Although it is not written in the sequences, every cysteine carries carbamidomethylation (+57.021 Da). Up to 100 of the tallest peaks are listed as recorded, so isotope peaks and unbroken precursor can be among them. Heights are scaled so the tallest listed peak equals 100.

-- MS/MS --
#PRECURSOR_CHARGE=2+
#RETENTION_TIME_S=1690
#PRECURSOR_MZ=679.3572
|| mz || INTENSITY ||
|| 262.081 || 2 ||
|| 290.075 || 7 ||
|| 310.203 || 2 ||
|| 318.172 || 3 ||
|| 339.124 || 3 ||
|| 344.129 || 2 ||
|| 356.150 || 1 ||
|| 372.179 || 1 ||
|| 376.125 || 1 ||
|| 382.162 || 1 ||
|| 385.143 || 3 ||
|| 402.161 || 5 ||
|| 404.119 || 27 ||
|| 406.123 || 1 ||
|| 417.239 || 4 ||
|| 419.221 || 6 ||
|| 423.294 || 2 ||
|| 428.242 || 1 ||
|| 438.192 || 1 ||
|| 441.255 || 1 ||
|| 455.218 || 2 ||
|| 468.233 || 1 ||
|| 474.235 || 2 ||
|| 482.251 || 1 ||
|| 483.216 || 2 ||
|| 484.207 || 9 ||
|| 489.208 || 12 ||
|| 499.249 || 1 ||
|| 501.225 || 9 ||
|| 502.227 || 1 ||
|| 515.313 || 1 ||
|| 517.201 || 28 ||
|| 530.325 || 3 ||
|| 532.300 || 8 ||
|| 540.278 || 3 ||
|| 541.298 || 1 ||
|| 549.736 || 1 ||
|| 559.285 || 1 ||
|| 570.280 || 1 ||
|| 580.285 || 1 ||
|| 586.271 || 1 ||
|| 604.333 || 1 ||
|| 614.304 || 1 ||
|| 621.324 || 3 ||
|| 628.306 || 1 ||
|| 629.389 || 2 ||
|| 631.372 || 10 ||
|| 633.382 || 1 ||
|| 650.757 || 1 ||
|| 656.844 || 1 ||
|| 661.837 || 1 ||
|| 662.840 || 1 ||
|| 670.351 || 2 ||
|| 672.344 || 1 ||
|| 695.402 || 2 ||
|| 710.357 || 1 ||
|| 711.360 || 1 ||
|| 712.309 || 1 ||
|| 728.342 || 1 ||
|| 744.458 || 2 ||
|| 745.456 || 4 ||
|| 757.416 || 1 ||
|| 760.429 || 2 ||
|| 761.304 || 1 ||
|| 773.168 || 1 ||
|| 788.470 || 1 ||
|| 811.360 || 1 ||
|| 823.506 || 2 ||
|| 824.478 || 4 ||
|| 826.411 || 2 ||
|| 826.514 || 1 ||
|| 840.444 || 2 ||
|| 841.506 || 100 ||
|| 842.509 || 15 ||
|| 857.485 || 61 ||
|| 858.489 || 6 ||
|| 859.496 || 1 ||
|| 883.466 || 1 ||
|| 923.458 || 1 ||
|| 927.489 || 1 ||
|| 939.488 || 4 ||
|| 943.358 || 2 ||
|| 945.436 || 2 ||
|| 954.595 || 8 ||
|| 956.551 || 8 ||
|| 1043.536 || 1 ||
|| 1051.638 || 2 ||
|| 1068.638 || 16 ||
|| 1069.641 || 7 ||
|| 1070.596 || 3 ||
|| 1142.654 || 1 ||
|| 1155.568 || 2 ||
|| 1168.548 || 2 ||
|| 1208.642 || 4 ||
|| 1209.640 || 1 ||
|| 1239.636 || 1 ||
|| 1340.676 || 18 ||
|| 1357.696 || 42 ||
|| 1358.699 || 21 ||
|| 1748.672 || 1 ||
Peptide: CENIPIVLTGNK, very high
Modifications: only the fixed ones | Elemental formula: C58H100N16O19S | Monoisotopic mass: 1356.7071 Da | Mass error: -5.4 ppm | Bonds covered: 8 of 11 | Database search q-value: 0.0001 | Protein: GTP-binding nuclear protein (PDIGIT_LOCUS12850, A0A9W4URA1) | Specificity: one end was not made by the enzyme
Peak labels: 318.172 (y3) | 419.221 (y4) | 532.300 (y5) | 631.372 (y6) | 744.458 (y7) | 841.506 (y8) | 954.595 (y9) | 1068.638 (y10) | 290.075 (b2) | 404.119 (b3) | 517.201 (b4) | 826.411 (b7) | 939.488 (b8) | 823.506 (y8-18) | 824.478 (y8-17) | 262.081 (a2) | 376.125 (a3) | 489.208 (a4) | 670.351 (precursor-18(2+)) | 1357.696 (precursor) | 423.294 (int. IPIV) | 842.509 (y8 isotope) | 1069.641 (y10 isotope) | 1358.699 (precursor isotope)

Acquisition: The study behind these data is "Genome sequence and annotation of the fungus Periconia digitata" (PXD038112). This one is from Periconia digitata. Experimental condition: strain: Y3 (CNCM I-4278); material: mycelium. Proteolytic enzyme: trypsin. Instrument for these spectra: timsTOF Pro.